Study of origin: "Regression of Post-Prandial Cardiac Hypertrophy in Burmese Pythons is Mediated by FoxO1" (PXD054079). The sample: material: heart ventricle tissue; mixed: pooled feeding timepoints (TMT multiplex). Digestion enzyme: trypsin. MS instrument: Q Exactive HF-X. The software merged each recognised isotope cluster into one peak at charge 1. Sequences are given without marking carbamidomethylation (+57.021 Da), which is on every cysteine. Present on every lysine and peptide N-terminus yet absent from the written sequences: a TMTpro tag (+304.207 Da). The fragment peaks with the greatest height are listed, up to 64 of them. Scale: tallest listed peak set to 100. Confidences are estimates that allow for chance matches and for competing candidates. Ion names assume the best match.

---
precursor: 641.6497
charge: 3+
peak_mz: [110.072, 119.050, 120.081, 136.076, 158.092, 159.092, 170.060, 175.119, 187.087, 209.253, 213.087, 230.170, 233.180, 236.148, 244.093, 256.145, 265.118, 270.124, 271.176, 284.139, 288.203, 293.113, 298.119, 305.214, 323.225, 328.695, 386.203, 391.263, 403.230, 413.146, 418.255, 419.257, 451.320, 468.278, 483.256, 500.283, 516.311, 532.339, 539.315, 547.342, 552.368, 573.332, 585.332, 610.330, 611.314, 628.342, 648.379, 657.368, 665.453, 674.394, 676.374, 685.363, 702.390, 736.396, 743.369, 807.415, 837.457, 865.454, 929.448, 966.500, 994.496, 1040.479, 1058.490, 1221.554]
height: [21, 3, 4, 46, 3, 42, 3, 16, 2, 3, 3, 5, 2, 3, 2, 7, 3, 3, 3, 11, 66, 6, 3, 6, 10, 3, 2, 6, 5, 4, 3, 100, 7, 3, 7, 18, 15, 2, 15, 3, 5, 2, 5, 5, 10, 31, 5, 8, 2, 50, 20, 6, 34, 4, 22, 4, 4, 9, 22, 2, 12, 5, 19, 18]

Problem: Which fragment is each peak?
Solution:
y1+ +R	175.119
y2+ +L	288.203
y3+ +D	403.230
y4+ +P	500.283
y5+ +Q	628.342
y6+ +D	743.369
y7+ +W	929.448
y8+ +E	1058.490
y9+ +Y	1221.554
b1+ +N	419.257
b2+ +P	516.311
b3+ +W	702.390
b4+ +Y	865.454
b5+ +E	994.496
y1-NH3+	158.092
y2-NH3+	271.176
y3-NH3+	386.203
y4-NH3+	483.256
y5-H2O+	610.330
y5-NH3+	611.314
y8-H2O+	1040.479
b3-NH3+	685.363
a1+	391.263
a3+	674.394
a4+	837.457
a5+	966.500
int(PD)	213.087
int(DQ)	244.093
int(PW-CO)	256.145
int(YE-CO)	265.118
int(PW)	284.139
int(YE)	293.113
imm. Y	136.076
imm. W	159.092
cleaved tag	305.214

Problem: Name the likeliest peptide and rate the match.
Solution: NPWYEWDQPDLR
How sure: very strong, 99%
Next best: none in contention

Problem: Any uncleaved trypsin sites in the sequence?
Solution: The peptide contains none.